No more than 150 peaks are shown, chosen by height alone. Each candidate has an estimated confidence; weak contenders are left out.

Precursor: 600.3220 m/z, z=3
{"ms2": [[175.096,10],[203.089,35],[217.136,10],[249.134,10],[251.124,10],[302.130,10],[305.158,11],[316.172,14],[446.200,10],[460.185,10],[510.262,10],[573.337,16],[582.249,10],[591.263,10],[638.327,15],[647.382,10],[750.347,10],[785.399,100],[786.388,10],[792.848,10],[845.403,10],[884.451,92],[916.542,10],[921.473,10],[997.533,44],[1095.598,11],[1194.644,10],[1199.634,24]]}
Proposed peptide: TKPSSHFVPKPIEGM[+15.9949]K (60%) or something else (40%)
Annotated peaks: 785.399 -> b(7), 884.451 -> b(8), 997.533 -> y(9)-NH3, 638.327 -> b(6)

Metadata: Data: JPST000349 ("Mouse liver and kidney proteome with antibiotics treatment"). Sample organism: Mus musculus. Sample conditions: material: kidney. The digestion used trypsin. What were the spectra measured on? TripleTOF 5600.